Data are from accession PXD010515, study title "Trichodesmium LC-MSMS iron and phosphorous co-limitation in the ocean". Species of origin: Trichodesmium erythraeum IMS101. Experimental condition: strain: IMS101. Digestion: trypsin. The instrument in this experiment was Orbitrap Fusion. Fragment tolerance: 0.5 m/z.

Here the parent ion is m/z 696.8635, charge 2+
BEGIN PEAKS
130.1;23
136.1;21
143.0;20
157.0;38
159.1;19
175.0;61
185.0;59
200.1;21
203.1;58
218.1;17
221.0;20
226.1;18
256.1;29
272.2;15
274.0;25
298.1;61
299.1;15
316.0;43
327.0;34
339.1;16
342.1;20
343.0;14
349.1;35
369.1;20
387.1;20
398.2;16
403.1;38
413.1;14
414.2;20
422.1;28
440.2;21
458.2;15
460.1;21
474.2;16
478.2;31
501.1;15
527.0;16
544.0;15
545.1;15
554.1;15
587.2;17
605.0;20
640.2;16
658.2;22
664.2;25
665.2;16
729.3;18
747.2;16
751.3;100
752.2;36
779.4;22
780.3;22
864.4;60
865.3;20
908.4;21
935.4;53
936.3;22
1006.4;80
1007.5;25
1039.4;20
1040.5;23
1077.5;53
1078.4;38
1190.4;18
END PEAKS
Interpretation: TTIAAAISWEMAK (99%)
Elemental formula: C62H101N15O19S
Theoretical neutral mass: 1391.7119 Da
Precursor error: +0.4 ppm
Share of listed intensity explained: 58%
Protein: Arsenite-activated ATPase ArsA (Tery_2327, Q112M5)
Residues: 354-366
Taxon: Trichodesmium erythraeum
Precursor neutral mass: 1391.712 Da
Residues the ladder does not order: A12-K13
Peak assignments: 159.1 is immonium W, 175.0 is a2, 185.0 is b2-H2O, 200.1 is y2-H2O, 203.1 is b2, 218.1 is y2, 298.1 is b3-H2O, 316.0 is b3, 349.1 is y3, 369.1 is b4-H2O, 387.1 is b4, 440.2 is b5-H2O, 458.2 is b5, 478.2 is y4, 664.2 is y5, 729.3 is b8, 751.3 is y6, 752.2 is y6 isotope, 864.4 is y7, 865.3 is y7 isotope, 935.4 is y8, 936.3 is y8 isotope, 1006.4 is y9, 1007.5 is y9 isotope, 1077.5 is y10, 1078.4 is y10 isotope, 1190.4 is y11